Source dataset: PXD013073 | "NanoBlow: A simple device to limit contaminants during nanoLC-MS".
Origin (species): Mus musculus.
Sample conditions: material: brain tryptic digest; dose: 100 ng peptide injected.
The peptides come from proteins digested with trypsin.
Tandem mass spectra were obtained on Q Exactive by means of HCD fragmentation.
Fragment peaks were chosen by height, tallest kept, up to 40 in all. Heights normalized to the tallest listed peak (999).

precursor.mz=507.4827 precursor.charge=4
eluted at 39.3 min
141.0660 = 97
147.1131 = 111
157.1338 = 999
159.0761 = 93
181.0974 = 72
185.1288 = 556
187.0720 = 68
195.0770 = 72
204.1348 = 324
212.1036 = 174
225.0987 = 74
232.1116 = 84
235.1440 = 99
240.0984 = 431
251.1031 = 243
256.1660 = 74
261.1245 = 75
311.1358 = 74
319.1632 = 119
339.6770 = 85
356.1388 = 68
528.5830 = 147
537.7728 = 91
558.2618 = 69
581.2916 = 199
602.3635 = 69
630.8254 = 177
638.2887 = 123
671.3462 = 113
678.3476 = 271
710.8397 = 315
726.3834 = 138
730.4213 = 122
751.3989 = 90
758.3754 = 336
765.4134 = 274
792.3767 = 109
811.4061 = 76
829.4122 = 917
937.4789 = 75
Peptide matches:
* EQADYC(+57.02)VSHMKPYVDGK: secure
Modified residues: carbamidomethylation on C6; Share of listed intensity explained: 34%
Ion assignments: 240.0984: b2-H2O, 204.1348: y2, 710.8397: y12 2+, 678.3476: y6, 581.2916: y5, 630.8254: y11 2+, 528.5830: y13 3+, 319.1632: y3, 147.1131: y1, 792.3767: y13 2+, 537.7728: y9 2+, 339.6770: y6 2+, 937.4789: y8, 311.1358: b3-H2O, 356.1388: int SHM